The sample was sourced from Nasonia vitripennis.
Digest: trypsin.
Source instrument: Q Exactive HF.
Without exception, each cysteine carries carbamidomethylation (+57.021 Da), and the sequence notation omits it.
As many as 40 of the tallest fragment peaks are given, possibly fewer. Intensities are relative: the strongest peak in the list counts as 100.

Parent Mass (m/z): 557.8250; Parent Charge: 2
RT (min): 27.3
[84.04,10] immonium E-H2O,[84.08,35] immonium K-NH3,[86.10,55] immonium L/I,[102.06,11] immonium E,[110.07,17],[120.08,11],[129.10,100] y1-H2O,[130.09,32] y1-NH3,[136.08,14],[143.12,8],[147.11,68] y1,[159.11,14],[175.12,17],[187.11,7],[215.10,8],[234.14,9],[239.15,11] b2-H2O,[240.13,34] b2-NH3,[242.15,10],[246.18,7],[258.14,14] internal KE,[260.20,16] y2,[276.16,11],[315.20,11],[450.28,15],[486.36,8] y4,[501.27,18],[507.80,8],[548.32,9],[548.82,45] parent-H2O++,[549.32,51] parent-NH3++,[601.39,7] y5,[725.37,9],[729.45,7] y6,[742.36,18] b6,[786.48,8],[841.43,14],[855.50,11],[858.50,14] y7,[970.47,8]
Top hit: QKEQDILLK
Conf.: near certain
Modifications: none
Chemical formula: C49H87N13O16
Share of listed intensity explained: 69%
Observed mass: 1113.635 Da
Stretches of unproven order: Q1-K2